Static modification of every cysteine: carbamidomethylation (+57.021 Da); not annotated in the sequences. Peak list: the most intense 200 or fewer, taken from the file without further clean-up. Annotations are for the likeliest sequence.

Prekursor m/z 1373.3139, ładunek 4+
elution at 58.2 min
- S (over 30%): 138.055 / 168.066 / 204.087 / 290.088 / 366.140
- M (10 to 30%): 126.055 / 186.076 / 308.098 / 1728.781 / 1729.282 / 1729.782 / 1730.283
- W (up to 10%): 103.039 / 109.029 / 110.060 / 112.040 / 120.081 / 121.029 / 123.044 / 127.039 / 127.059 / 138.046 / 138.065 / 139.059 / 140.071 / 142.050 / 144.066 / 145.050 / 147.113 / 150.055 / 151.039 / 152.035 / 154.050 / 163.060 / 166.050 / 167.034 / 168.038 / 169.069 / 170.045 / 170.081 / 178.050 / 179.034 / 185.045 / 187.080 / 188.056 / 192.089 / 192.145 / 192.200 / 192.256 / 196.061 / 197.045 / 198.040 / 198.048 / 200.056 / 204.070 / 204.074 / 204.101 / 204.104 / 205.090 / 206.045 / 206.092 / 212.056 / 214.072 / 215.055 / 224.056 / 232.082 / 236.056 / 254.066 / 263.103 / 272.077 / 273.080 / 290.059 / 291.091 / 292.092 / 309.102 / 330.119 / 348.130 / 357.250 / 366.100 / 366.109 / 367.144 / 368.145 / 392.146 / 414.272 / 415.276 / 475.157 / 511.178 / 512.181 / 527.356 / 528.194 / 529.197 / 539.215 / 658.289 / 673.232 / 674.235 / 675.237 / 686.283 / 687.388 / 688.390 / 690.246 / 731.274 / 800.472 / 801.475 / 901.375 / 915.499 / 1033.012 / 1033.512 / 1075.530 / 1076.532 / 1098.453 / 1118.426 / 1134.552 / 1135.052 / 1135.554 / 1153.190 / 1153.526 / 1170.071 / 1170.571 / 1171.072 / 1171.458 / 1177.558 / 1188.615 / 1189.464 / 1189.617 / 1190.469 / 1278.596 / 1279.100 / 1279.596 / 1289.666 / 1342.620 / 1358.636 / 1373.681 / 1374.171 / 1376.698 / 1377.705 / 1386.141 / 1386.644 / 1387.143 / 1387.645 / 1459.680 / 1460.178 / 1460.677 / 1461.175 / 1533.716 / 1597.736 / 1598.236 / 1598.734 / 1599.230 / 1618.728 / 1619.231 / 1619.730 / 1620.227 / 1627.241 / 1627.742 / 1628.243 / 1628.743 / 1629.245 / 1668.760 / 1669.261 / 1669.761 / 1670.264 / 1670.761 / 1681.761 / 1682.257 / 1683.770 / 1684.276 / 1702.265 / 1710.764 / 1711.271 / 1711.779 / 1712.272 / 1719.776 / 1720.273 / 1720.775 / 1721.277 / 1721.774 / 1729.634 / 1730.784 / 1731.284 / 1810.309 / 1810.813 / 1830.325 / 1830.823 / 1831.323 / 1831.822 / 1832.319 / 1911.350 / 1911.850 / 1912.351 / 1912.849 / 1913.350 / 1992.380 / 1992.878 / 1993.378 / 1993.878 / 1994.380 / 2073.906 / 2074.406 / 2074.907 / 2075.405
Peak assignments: 357.250 = y3 | 414.272 = y4 | 527.356 = y5 | 687.388 = y6 | 800.472 = y7 | 1075.530 = y9 | 392.146 = b3 | 539.215 = b4 | 1189.464 = b10 | 138.055 = ox HexNAc fragment | 144.066 = ox HexNAc fragment | 168.066 = ox HexNAc-2H2O | 186.076 = ox HexNAc-H2O | 204.087 = ox HexNAc | 290.088 = ox NeuGc-H2O | 308.098 = ox NeuGc | 366.140 = ox HexHexNAc | 528.194 = ox Hex2HexNAc | 1627.241 = Y0^2+ | 1728.781 = Y1^2+ | 1830.325 = Y2^2+ | 1911.350 = Y3^2+ | 1992.380 = Y4^2+ | 139.059 = ox HexNAc fragment isotope | 169.069 = ox HexNAc-2H2O isotope | 187.080 = ox HexNAc-H2O isotope | 205.090 = ox HexNAc isotope | 206.092 = ox HexNAc 2nd isotope | 291.091 = ox NeuGc-H2O isotope | 292.092 = ox NeuGc-H2O 2nd isotope | 309.102 = ox NeuGc isotope | 367.144 = ox HexHexNAc isotope | 368.145 = ox HexHexNAc 2nd isotope | 415.276 = y4 isotope | 529.197 = ox Hex2HexNAc isotope | 688.390 = y6 isotope | 801.475 = y7 isotope | 1076.532 = y9 isotope | 1190.469 = b10 isotope | 1627.742 = Y0^2+ isotope | 1628.243 = Y0^2+ 2nd isotope | 1628.743 = Y0^2+ 3rd isotope | 1729.282 = Y1^2+ isotope | 1729.782 = Y1^2+ 2nd isotope | 1730.283 = Y1^2+ 3rd isotope | 1830.823 = Y2^2+ isotope | 1831.323 = Y2^2+ 2nd isotope | 1831.822 = Y2^2+ 3rd isotope | 1911.850 = Y3^2+ isotope | 1912.351 = Y3^2+ 2nd isotope | 1912.849 = Y3^2+ 3rd isotope | 1992.878 = Y4^2+ isotope | 1993.378 = Y4^2+ 2nd isotope | 1993.878 = Y4^2+ 3rd isotope
Best hit: FDEFFSQGCAPGYEKN[Glycan:HexNAc4Hex5NeuGc2]STLCDLCIGPLK
Posterior probability: 0.90
Precursor error: +1.4 ppm | Share of listed intensity explained: 75% | Backbone bonds with an ion: 9 of 27 | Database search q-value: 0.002 | Residues the ladder does not order: F1-E3, F5-A10, P11-L19, C20-D21, P26-K28

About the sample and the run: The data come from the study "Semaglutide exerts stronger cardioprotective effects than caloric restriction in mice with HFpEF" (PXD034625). The sample was sourced from Mus musculus. Proteins from plasma digested with trypsin, peptides fractionated offline (Dionex Ultimate 3000), separated by Easy-nLC 1200 and measured on Orbitrap Exploris 480 or Q Exactive HF; DDA library runs, DIA for samples. The sample: material: blood plasma. Protease: trypsin. Ion dissociation was performed by HCD.